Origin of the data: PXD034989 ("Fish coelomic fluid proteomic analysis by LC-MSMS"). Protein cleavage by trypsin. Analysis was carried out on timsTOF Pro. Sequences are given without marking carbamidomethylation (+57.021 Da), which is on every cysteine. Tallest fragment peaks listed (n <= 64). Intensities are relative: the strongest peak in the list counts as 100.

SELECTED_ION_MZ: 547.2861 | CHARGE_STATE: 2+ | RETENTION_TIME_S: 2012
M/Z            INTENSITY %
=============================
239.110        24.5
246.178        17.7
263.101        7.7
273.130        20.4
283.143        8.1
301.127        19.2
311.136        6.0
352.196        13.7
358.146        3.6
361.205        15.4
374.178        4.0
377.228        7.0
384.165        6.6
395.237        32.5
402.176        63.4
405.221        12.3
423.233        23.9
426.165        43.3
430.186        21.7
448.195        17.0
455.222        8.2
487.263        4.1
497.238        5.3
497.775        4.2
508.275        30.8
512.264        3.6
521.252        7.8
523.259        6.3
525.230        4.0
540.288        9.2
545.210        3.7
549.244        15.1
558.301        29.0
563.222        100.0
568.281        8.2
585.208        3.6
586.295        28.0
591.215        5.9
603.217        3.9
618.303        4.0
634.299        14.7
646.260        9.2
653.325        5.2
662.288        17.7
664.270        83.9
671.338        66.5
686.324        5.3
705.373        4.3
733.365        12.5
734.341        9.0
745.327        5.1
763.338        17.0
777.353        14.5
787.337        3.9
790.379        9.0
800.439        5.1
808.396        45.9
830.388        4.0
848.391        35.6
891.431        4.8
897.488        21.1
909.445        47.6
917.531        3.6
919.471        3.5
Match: AITHYFDVK
Certainty: very high, 99%
Error: -2.5 ppm
Intensity explained: 64%
Bond coverage: 6 of 8
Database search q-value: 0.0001
Observed mass: 1092.558 Da
Peak assignments:
246.178,y2
361.205,y3
508.275,y4
671.338,y5
808.396,y6
909.445,y7
455.222,y7^2+
423.233,b4
586.295,b5
733.365,b6
848.391,b7
653.325,y5-H2O
790.379,y6-H2O
891.431,y7-H2O
405.221,b4-H2O
568.281,b5-H2O
830.388,b7-H2O
395.237,a4
558.301,a5
705.373,a6
352.196,int(ITH)
384.165,int(THY-H2O)
402.176,int(THY)
426.165,int(YFD)
448.195,int(HYF)
525.230,int(YFDV)
549.244,int(THYF)
563.222,int(HYFD)